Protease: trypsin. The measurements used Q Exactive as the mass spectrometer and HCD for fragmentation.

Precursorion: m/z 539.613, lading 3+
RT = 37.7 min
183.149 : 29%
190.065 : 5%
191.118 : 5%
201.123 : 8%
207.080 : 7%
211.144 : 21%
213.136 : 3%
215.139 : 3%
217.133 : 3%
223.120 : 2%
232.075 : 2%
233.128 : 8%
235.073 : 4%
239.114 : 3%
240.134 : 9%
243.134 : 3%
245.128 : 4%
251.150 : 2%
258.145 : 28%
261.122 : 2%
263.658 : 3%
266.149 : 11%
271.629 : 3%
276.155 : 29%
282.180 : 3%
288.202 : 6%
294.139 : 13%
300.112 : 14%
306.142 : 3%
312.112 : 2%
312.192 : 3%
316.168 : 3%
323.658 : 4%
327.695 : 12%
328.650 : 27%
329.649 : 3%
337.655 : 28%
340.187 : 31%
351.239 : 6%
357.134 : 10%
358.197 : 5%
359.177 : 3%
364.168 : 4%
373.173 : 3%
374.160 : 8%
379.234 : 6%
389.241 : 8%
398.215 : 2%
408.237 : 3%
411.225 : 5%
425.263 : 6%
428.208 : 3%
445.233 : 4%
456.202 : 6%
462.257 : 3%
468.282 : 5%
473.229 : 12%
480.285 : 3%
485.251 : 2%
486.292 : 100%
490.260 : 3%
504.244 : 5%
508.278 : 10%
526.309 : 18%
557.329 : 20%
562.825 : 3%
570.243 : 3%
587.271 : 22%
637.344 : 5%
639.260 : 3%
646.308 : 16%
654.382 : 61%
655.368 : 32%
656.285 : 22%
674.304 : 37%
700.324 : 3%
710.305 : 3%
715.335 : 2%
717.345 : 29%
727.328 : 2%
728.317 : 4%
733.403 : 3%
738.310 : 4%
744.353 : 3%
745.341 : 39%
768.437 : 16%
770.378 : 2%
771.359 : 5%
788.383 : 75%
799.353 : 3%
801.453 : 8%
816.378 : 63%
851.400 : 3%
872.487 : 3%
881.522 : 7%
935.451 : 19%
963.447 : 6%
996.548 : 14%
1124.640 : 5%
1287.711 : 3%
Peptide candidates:
  [+57.0215]-C[+57.0215]RVNSAAFPAPIEK	leaning
Neutral mass: 1615.817 Da
Explained peaks: 183.149 = PI-CO internal; 190.065 = a1; 211.144 = PI internal; 215.139 = IE-CO internal; 217.133 = FP-CO internal; 243.134 = IE internal; 245.128 = FP internal; 258.145 = y2-H2O; 266.149 = PAP internal; 276.155 = y2; 282.180 = API internal; 294.139 = b4++; 316.168 = AFP internal; 327.695 = y6++; 328.650 = b5-H2O++; 337.655 = b5++; 340.187 = PIE internal; 357.134 = b2-NH3; 364.168 = b6-H2O++; 373.173 = b6++; 374.160 = b2; 379.234 = PAPI internal; 389.241 = y3; 411.225 = APIE internal; 445.233 = a3; 456.202 = b3-NH3; 468.282 = y4-H2O; 473.229 = b3; 486.292 = y4; 508.278 = PAPIE internal; 557.329 = y5; 570.243 = b4-NH3; 587.271 = b4; 646.308 = a5; 654.382 = y6; 674.304 = b5; 717.345 = a6; 727.328 = b6-H2O; 728.317 = b6-NH3; 745.341 = b6; 788.383 = a7; 799.353 = b7-NH3; 801.453 = y7; 816.378 = b7; 872.487 = y8; 935.451 = a8; 963.447 = b8